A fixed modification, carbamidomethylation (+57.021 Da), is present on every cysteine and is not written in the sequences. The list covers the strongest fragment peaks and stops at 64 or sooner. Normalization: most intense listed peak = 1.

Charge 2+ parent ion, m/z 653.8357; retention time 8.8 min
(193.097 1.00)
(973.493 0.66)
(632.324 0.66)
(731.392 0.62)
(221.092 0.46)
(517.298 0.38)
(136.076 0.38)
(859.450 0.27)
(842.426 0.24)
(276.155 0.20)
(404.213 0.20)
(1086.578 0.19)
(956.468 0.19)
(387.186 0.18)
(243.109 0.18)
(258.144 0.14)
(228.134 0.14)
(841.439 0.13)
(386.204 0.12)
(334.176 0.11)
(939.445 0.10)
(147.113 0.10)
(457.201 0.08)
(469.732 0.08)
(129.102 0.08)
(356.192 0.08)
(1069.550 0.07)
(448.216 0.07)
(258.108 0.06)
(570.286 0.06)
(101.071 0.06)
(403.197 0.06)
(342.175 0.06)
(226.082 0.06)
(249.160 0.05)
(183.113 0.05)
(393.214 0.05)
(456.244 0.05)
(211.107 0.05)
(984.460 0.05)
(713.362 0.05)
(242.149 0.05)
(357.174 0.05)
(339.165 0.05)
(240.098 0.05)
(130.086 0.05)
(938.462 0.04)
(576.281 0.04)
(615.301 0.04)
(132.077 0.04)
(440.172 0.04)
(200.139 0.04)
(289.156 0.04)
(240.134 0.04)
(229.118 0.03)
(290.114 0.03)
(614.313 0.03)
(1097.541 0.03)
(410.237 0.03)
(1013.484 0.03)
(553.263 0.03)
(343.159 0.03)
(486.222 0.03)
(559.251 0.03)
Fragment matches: 147.113 -> y1 +K, 276.155 -> y2 +E, 404.213 -> y3 +Q, 517.298 -> y4 +L, 632.324 -> y5 +D, 731.392 -> y6 +V, 859.450 -> y7 +Q, 973.493 -> y8 +N, 1086.578 -> y9 +L, 221.092 -> b2 +GY, 334.176 -> b3 +L, 448.216 -> b4 +N, 576.281 -> b5 +Q, 129.102 -> y1-H2O, 130.086 -> y1-NH3, 258.144 -> y2-H2O, 386.204 -> y3-H2O, 387.186 -> y3-NH3, 614.313 -> y5-H2O, 615.301 -> y5-NH3, 841.439 -> y7-H2O, 842.426 -> y7-NH3, 956.468 -> y8-NH3, 1069.550 -> y9-NH3, 559.251 -> b5-NH3, 193.097 -> a2, 200.139 -> int LN-CO, 228.134 -> int LN, 229.118 -> int DL, 240.098 -> int QE-H2O, 242.149 -> int LQ, 243.109 -> int NQ, 258.108 -> int QE, 342.175 -> int NQV, 343.159 -> int QVD, 356.192 -> int LNQ, 357.174 -> int DLQ, 456.244 -> int QVDL, 457.201 -> int NQVD, 486.222 -> int DLQE, 101.071 -> imm(Q), 136.076 -> imm(Y)
Proposed sequence: GYLNQVDLQEK
ID confidence: 0.99
Modifications: none | Elemental formula: C57H91N15O20 | Error: +0.3 ppm | Bond coverage: 9 of 10 | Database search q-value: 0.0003 | Measured neutral mass: 1305.657 Da | Order not fixed by the main ion series: G1-Y2

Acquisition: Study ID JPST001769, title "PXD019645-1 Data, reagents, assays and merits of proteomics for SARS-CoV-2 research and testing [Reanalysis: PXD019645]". Digested with trypsin. Note that the instrument was Orbitrap Fusion Lumos.